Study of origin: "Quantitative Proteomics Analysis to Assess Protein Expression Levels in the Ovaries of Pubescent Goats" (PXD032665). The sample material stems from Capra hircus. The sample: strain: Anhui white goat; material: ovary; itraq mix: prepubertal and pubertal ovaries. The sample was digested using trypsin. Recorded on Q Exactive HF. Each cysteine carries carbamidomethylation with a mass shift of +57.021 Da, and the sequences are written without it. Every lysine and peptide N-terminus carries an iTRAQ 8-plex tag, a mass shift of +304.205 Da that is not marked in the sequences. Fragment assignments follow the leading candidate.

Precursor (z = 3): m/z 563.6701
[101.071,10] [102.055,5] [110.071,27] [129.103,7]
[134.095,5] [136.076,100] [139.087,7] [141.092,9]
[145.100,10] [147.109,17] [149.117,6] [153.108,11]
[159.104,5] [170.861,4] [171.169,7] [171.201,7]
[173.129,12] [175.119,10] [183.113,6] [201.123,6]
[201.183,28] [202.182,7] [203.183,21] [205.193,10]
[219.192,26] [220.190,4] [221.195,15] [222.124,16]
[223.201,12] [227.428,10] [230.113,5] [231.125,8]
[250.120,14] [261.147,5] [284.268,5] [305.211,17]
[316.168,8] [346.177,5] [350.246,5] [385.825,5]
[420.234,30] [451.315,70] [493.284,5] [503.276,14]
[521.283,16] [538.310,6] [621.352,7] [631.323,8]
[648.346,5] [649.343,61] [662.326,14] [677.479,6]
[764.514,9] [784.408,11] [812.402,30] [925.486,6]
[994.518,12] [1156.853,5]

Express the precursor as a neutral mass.
1687.988 Da = 3 × (m/z − 1.00728).

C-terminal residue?
Lysine [K].

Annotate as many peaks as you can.
101.07 Imm-Q; 136.08 Imm-Y; 173.13 internal LS-CO; 183.11 internal LS-H2O; 201.12 internal LS; 230.11 internal TQ; 305.21 intact tag; 420.23 b1; 451.32 y1; 493.28 a2; 503.28 b2-H2O; 521.28 b2; 621.35 a3; 631.32 b3-H2O; 649.34 b3; 677.48 y3; 764.51 y4; 784.41 a4; 812.40 b4; 925.49 b5; 994.52 b6-H2O

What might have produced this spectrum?
DTQYLSLIK
Confidence in the match: secure

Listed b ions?
b1, b2, b3, b4 and b5.